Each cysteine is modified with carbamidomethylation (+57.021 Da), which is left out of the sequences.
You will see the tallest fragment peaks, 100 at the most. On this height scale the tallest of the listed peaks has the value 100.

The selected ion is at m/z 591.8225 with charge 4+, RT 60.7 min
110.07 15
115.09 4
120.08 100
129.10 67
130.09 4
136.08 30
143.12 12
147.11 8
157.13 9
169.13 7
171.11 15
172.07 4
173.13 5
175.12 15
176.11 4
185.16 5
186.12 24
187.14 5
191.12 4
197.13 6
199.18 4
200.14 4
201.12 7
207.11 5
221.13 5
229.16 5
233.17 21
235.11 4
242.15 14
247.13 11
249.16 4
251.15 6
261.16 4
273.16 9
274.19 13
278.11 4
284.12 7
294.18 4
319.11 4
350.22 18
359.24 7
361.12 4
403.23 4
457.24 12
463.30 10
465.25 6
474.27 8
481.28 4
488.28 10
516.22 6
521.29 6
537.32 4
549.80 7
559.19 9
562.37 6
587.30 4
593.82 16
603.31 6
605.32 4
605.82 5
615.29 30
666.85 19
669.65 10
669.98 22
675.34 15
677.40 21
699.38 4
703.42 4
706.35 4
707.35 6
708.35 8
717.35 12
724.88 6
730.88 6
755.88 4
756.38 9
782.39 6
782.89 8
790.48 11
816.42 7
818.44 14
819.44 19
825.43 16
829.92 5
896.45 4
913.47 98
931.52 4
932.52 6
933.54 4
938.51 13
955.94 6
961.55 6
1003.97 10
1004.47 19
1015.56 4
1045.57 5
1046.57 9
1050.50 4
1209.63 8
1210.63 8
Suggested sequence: VLHIVDLNGAFSGKPVNDEAIR
ID confidence: firm, 99%
Formula: C105H170N30O32 | Theoretical neutral mass: 2363.2597 Da | Error: +0.5 ppm | Explained intensity: 38% | Cleavages seen: 17 of 21 | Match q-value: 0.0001 | Protein: 1-(5-phosphoribosyl)-5-[(5-phosphoribosylamino)methylideneamino] imidazole-4-carboxamide isomerase (hisA, A0A857DKV2) | Observed mass: 2363.261 Da | Order taken from the database: V1-H3, F11-S12, A20-I21
Marked peaks: 175.12 y1, 359.24 y3, 488.28 y4, 603.31 y5, 717.35 y6, 816.42 y7, 913.47 y8, 457.24 y8++, 521.29 y9++, 549.80 y10++, 666.85 y12++, 730.88 y14++, 350.22 b3, 463.30 b4, 562.37 b5, 677.40 b6, 790.48 b7, 961.55 b9, 481.28 b9++, 896.45 y8-NH3, 1015.56 b10-NH3, 185.16 a2, 273.16 int SGK, 465.25 int HIVD, 110.07 immonium H, 120.08 immonium F

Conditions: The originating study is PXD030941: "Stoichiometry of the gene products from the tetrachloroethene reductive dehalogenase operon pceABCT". Sampled organism(s): Dehalobacter restrictus. Proteolysis was carried out with trypsin. Fragmentation was carried out by HCD, with Orbitrap Exploris 480 as the instrument.